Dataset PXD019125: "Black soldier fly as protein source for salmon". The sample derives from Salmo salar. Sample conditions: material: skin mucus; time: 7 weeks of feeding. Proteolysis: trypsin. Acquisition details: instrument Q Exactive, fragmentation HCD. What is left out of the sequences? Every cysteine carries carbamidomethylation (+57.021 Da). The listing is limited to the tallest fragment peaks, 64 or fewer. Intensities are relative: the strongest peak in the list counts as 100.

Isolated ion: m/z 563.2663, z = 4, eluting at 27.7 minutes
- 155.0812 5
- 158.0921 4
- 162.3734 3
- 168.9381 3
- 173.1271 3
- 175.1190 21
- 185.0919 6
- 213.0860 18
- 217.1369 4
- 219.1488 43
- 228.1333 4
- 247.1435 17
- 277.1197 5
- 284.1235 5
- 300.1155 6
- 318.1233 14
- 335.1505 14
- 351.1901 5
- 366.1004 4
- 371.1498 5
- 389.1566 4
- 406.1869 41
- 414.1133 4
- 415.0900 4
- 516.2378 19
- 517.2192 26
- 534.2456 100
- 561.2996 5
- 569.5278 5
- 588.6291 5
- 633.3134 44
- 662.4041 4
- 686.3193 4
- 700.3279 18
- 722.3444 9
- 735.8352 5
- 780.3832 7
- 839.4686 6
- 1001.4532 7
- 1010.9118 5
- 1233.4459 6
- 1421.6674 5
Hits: {"VFEECHKAVSPDAFVQACR": 0.99}
Modifications: only the fixed ones | Chemical formula: C97H148N28O30S2 | Intensity explained: 77% | Bond coverage: 8 of 18 | From protein: Intestinal mucin-like protein (LOC106591145, A0ABM3CIE7) | Taxon: Salmo salar | Neutral mass: 2249.036 Da
Fragment ions: 158.0921 y1-NH3 | 175.1190 y1 | 185.0919 internal-SP | 213.0860 internal-PD | 219.1488 a2 | 228.1333 internal-VQ | 247.1435 b2 | 277.1197 internal-FE | 284.1235 internal-PDA | 318.1233 y2-NH3 | 335.1505 y2 | 389.1566 y3-NH3 | 406.1869 y3 | 516.2378 y4-H2O | 517.2192 y4-NH3 | 534.2456 y4 | 633.3134 y5 | 735.8352 b13²⁺ | 780.3832 y6 | 1001.4532 b8